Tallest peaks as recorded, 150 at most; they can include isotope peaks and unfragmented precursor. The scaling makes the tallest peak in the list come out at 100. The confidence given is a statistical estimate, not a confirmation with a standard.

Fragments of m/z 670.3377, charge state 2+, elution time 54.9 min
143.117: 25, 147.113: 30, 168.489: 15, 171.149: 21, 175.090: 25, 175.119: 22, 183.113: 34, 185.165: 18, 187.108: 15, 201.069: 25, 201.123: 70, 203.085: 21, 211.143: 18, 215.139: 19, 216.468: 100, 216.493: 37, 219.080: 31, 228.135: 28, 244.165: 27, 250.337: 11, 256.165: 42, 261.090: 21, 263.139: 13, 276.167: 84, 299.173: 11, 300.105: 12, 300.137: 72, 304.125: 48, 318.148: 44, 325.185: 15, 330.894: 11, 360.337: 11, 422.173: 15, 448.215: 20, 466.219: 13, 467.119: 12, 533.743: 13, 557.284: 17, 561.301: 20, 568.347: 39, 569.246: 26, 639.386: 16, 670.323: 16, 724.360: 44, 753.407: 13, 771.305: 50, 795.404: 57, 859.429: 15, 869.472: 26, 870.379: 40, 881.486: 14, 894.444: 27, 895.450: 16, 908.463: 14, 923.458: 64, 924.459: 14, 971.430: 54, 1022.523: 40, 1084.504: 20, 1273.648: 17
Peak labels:
y1 +R	175.119
y2 +T	276.167
y4 +GD	448.215
y5 +I	561.301
y6 +Y	724.360
y7 +A	795.404
y8 +Q	923.458
y9 +V	1022.523
b2 +MS	219.080
b3 +V	318.148
b2-H2O	201.069
b3-H2O	300.137
int VQA	299.173
y8 isotope	924.459
Matches:
1. MSVVQAYIGDTR 0.99
Mods: none
Formula: C57H94N16O19S
Share of listed intensity explained: 32%
Cleavages seen: 9 of 11
From protein: Plasma membrane calcium-transporting ATPase 4 (ATP2B4, D3K0R6)
Location: 475-486
Precursor neutral mass: 1338.661 Da

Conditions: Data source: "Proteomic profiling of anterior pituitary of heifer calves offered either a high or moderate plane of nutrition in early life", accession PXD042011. The sample was prepared from Bos taurus. Protein cleavage by trypsin. The peptide ions were fragmented by HCD; the mass spectrometer was Q Exactive HF.